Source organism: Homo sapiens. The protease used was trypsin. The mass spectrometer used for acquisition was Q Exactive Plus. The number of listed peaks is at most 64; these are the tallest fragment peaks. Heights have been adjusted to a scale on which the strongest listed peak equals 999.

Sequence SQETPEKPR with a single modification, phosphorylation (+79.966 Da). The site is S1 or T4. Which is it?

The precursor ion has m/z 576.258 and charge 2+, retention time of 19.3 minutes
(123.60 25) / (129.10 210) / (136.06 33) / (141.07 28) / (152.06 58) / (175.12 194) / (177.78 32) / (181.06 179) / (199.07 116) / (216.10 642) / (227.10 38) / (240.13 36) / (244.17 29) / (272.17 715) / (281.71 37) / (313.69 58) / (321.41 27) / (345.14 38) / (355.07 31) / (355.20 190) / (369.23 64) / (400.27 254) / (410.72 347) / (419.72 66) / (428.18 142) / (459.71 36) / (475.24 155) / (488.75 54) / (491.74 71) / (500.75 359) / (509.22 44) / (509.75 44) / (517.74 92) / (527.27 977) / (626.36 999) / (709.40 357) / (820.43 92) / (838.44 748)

The location is T4: SQET[Phospho]PEKPR. Placement on T4 fits b2 at 216.10 and b3 at 345.14; placement on S1 does not.

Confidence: 99%
Identified fragments:
- 175.12: y1
- 272.17: y2
- 400.27: y3
- 626.36: y5
- 313.69: y5(2+)
- 216.10: b2
- 345.14: b3
- 709.40: y6-98
- 355.20: y6-98(2+)
- 838.44: y7-98
- 419.72: y7-98(2+)
- 459.71: y7-18(2+)
- 199.07: b2-17
- 428.18: b4-98
- 527.27: precursor-98(2+)
- 227.10: int. PE